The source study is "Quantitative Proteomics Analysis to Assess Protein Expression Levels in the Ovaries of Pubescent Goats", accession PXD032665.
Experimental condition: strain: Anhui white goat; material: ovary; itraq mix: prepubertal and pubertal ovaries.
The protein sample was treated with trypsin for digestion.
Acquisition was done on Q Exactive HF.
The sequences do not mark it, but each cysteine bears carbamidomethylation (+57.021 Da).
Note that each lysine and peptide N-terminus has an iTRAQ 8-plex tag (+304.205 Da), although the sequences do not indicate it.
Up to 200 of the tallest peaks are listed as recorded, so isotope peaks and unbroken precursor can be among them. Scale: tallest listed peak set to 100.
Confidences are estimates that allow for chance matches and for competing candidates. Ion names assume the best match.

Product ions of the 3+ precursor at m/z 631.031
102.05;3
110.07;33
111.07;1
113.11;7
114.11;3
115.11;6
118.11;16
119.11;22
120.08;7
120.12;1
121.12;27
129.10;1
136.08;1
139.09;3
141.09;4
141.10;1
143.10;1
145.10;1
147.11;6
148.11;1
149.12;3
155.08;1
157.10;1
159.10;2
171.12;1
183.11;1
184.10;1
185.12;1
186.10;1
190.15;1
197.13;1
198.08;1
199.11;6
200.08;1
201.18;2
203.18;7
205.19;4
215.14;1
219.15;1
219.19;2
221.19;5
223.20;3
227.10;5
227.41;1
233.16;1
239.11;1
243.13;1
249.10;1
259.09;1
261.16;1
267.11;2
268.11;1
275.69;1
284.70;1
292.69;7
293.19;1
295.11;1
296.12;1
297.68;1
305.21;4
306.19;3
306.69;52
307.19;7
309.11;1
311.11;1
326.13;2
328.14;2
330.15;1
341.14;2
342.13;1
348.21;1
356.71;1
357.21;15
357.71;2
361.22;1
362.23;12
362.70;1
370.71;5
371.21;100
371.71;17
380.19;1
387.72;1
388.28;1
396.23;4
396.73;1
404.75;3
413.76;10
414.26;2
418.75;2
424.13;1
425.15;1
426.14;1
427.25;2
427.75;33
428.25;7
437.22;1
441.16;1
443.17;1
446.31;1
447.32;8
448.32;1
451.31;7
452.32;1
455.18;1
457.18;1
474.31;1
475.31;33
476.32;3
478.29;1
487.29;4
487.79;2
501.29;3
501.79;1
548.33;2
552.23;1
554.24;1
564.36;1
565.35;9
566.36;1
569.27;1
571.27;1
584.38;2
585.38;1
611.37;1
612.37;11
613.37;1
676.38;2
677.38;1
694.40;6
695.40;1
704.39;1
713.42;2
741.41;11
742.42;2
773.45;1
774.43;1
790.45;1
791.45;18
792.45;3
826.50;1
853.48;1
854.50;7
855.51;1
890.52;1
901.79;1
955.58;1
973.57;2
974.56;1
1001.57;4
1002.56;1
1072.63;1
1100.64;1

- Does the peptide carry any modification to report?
  No.

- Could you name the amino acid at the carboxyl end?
  Lysine, symbol K.

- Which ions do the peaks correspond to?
  451.31 y1; 565.35 y2; 694.40 y3; 791.45 y4; 396.23 y4^2+; 890.52 y5; 362.23 b1; 475.31 b2; 612.37 b3; 306.69 b3^2+; 741.41 b4; 371.21 b4^2+; 854.50 b5; 427.75 b5^2+; 1001.57 b6; 501.29 b6^2+; 1100.64 b7; 548.33 y2-NH3; 676.38 y3-H2O; 773.45 y4-H2O; 387.72 y4-NH3^2+; 297.68 b3-H2O^2+; 418.75 b5-H2O^2+; 447.32 a2; 584.38 a3; 713.42 a4; 826.50 a5; 973.57 a6; 1072.63 a7; 197.13 internal VP; 199.11 internal PE-CO; 227.10 internal PE; 233.16 internal LF-CO; 261.16 internal LF; 341.14 internal PEN; 102.05 imm E; 110.07 imm H; 113.11 tag reporter; 114.11 tag reporter; 115.11 tag reporter; 118.11 tag reporter; 119.11 tag reporter; 120.12 tag reporter; 121.12 tag reporter; 111.07 imm H iso1; 307.19 b3^2+ iso1; 371.71 b4^2+ iso1; 396.73 y4^2+ iso1; 428.25 b5^2+ iso1; 448.32 a2 iso1; 452.32 y1 iso1; 476.32 b2 iso1; 501.79 b6^2+ iso1; 566.36 y2 iso1; 585.38 a3 iso1; 613.37 b3 iso1; 695.40 y3 iso1; 742.42 b4 iso1; 792.45 y4 iso1; 1002.56 b6 iso1

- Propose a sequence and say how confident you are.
  GIHELFVPENK (near certain, 99%)

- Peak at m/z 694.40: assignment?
  Assignment for m/z 694.40: y3, i.e. the last 3 residues (ENK), charge 1+.

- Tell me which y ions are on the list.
  y1, y2, y3, y4 and y5.